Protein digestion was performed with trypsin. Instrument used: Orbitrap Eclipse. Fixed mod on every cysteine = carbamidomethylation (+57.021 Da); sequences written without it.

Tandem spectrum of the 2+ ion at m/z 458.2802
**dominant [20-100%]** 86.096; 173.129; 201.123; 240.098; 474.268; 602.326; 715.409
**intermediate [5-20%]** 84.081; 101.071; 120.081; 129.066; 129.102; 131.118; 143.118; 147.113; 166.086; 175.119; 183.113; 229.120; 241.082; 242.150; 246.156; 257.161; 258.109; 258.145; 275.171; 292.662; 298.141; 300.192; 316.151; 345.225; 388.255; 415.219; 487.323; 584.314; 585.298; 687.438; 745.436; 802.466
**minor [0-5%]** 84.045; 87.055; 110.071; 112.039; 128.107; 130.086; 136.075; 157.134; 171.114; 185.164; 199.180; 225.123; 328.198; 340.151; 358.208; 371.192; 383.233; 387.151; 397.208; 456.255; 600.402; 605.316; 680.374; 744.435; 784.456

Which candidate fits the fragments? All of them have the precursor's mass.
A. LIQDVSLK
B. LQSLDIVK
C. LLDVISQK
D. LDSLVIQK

Choice D, LDSLVIQK.

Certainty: 99%
Ions assigned:
84.045 immonium Q-NH3
84.081 immonium K-NH3
86.096 immonium L/I
101.071 immonium Q
129.102 y1-H2O
130.086 y1-NH3
147.113 y1
201.123 a2
229.120 b2
257.161 y2-H2O
258.145 y2-NH3
275.171 y2
298.141 b3-H2O
300.192 int(SLV)
316.151 b3
388.255 y3
415.219 int(DSLV)
487.323 y4
600.402 y5
687.438 y6
784.456 y7-H2O
802.466 y7